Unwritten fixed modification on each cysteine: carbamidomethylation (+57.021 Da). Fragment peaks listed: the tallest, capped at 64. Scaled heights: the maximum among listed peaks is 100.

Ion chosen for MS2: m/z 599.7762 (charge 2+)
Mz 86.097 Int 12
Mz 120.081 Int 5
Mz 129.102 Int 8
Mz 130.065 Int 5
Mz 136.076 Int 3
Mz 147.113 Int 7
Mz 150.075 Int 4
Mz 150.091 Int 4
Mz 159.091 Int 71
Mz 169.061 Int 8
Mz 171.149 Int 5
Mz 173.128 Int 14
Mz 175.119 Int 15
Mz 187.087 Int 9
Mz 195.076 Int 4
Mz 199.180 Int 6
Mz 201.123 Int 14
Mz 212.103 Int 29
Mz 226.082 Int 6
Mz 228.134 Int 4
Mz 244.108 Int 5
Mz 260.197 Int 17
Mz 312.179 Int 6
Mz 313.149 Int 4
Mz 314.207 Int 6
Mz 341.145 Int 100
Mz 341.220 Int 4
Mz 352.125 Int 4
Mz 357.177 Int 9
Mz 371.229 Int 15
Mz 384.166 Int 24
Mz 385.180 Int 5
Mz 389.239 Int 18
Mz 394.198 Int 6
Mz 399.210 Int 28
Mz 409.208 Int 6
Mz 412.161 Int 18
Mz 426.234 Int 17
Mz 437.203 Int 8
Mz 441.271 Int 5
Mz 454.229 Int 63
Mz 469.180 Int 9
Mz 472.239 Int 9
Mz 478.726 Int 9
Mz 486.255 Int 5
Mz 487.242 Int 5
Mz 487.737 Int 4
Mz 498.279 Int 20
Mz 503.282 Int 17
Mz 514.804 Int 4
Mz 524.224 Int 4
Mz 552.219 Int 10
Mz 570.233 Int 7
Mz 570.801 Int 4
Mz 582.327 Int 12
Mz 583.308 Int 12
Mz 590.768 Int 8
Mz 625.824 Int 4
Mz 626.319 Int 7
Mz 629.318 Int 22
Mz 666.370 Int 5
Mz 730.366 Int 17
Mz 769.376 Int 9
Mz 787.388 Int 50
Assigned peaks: 159.091 is immonium W, 169.061 is b2, 175.119 is y1, 226.082 is b3, 312.179 is y2, 357.177 is y6-NH3(2+), 384.166 is a4, 394.198 is y7(2+), 399.210 is y3, 412.161 is b4, 469.180 is b5, 478.726 is y8-NH3(2+), 487.242 is y8(2+), 498.279 is y4, 552.219 is b6-H2O, 570.233 is b6, 590.768 is parent-H2O(2+), 629.318 is y5, 730.366 is y6, 769.376 is y7-H2O, 787.388 is y7
Shortlist:
- AN[Ammonia-loss]GWGTMVSHR	70%
Neutral mass: 1197.538 Da

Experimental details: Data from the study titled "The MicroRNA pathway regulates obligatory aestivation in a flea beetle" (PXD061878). Organism: Psylliodes chrysocephalus. Sample details: material: whole body, adult females (pool of 4). Cleaved with trypsin. Data were collected with HCD fragmentation on Q Exactive.